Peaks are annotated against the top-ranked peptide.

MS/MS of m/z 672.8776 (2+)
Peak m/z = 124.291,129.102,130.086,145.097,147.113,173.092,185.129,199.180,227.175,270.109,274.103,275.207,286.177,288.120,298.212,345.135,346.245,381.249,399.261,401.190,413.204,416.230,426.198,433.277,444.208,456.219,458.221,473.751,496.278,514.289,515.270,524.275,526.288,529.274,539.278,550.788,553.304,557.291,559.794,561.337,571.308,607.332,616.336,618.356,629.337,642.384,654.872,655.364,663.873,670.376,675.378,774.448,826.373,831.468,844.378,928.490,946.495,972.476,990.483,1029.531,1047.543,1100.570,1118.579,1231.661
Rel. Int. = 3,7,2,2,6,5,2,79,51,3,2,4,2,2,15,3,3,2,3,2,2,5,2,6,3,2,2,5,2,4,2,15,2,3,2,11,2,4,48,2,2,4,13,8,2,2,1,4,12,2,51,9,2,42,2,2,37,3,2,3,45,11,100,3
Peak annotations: 129.102 = y1-H2O+, 130.086 = y1-NH3+, 145.097 = int(AT-CO), 147.113 = y1+, 173.092 = int(AT), 185.129 = int(IA), 199.180 = a2+, 227.175 = b2+, 270.109 = int(ATD-H2O), 274.103 = int(TDG), 275.207 = y2+, 286.177 = int(IAT), 288.120 = int(ATD), 298.212 = b3+, 346.245 = y3+, 381.249 = b4-H2O+, 399.261 = b4+, 433.277 = y4+, 473.751 = y10++, 496.278 = b5-H2O+, 514.289 = b5+, 515.270 = y11-H2O++, 524.275 = y11++, 550.788 = y12-H2O++, 559.794 = y12++, 561.337 = y5+, 571.308 = b6+, 607.332 = y13-H2O++, 616.336 = y13++, 618.356 = y6+, 642.384 = a7+, 663.873 = precursor-H2O++, 670.376 = b7+, 675.378 = y7+, 774.448 = y8+, 831.468 = y9+, 928.490 = y10-H2O+, 946.495 = y10+, 1029.531 = y11-H2O+, 1047.543 = y11+, 1100.570 = y12-H2O+, 1118.579 = y12+, 1231.661 = y13+
Possible identities:
#1 LIATDGVGGQSAKK (99%)
Elemental formula: C57H101N17O20 | Monoisotopic mass: 1343.7409 Da | Error: -0.2 ppm | Explained intensity: 93% | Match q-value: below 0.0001 | Protein match: GTPase Obg (obg, B2UQ30) | Protein positions: 64-77 | Organism: Akkermansia muciniphila | Measured neutral mass: 1343.741 Da | Order taken from the database: none

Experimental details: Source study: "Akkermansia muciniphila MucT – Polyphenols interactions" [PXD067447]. Sample species: Akkermansia muciniphila ATCC BAA-835. Digested with trypsin. Instrument and fragmentation method: Orbitrap Exploris 480, HCD.